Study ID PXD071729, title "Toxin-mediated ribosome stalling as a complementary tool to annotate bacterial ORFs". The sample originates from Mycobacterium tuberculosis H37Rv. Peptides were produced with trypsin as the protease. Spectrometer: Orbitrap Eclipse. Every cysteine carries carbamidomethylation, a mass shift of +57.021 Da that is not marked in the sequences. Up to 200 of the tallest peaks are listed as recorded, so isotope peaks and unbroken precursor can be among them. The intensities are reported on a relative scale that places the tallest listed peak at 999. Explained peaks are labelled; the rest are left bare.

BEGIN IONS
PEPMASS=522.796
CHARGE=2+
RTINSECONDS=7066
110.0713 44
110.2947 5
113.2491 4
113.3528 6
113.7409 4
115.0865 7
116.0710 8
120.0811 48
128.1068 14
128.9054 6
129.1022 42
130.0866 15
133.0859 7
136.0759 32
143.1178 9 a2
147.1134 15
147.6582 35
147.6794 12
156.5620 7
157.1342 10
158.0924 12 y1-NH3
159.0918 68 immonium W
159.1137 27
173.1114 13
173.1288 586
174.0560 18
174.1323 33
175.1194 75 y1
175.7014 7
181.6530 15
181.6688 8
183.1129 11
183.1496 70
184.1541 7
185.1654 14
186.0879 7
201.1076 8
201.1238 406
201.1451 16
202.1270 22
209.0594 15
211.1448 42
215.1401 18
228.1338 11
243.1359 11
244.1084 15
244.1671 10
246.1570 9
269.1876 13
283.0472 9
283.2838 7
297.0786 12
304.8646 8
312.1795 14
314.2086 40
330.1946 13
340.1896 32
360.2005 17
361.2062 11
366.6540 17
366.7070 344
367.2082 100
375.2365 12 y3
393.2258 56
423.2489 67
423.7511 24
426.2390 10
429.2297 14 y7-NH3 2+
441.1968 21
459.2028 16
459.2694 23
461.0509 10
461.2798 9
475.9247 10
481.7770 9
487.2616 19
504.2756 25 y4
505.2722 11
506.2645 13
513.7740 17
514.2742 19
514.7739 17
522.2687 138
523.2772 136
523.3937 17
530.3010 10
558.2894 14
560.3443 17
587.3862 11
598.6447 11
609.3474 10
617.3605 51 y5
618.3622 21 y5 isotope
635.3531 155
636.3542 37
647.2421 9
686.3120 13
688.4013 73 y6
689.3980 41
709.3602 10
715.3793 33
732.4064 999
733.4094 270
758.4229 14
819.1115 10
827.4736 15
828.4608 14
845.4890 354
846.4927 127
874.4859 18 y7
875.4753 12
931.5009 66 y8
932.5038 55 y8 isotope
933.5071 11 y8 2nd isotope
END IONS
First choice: IGWAIESLR (0.90)
PTMs: none; Formula: C48H77N13O13; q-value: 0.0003; Protein: Bifunctional AAC/APH (Rv3225c, O05841); Protein's organism: Mycobacterium tuberculosis; Observed mass: 1043.577 Da
Likely co-fragmented peptide: TVLPLEFAR (2+, m/z 523.31): b2 201.12, y2 246.16, b3 314.21, y3 393.23, y4 522.27, y5 635.35, y6 732.41, y7 845.49